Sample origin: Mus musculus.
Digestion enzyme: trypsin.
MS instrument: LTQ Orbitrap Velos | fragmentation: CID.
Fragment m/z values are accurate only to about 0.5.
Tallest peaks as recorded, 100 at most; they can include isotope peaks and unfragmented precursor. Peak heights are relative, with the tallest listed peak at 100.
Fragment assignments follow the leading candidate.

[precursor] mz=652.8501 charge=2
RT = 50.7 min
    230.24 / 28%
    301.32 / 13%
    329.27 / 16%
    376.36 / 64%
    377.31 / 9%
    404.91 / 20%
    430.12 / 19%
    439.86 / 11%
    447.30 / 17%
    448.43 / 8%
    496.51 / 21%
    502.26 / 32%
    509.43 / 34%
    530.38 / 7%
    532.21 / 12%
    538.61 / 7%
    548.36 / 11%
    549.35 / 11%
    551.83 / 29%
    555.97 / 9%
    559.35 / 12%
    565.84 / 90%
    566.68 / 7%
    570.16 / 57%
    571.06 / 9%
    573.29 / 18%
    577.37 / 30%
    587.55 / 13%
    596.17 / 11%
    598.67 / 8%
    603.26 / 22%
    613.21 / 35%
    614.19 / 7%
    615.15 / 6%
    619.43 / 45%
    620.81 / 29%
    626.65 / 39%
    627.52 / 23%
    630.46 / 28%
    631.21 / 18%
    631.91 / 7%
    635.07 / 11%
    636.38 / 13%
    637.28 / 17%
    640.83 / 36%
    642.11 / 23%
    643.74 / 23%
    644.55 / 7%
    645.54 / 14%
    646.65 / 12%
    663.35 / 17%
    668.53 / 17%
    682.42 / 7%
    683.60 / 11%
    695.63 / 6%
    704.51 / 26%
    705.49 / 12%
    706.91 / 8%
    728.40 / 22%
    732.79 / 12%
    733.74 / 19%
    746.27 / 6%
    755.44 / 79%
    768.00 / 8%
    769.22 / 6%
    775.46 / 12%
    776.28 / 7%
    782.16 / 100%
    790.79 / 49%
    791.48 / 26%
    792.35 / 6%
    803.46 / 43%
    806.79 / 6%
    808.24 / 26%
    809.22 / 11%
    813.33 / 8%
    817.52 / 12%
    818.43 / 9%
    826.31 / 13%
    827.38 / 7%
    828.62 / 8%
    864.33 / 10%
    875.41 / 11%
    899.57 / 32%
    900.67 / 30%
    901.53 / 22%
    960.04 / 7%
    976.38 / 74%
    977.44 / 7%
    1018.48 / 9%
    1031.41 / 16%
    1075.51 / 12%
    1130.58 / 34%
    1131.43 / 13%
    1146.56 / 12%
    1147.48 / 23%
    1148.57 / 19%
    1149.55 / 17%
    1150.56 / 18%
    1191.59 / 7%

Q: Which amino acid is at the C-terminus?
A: Arginine (R).

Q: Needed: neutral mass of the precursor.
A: It is 1303.686 Da, since (m/z − 1.00728) × 2 gives that value.

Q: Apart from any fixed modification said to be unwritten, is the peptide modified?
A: Yes, it bears a TMT 6/10/11-plex tag on the N-terminus and N-ethylmaleimide on C6.

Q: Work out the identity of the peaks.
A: a1 = 301.32; b1 = 329.27; y3 = 502.26; b3-H2O = 559.35; b3 = 577.37; y5 = 728.40; a5 = 775.46; b5 = 803.46; y6 = 875.41; y7 = 976.38; y7 M+1 = 977.44; b7 = 1130.58; b7 M+1 = 1131.43

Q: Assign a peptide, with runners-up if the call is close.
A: (tmt)-VTFPEC(nem)VR - 0.99

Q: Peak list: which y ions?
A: y3, y5, y6 and y7.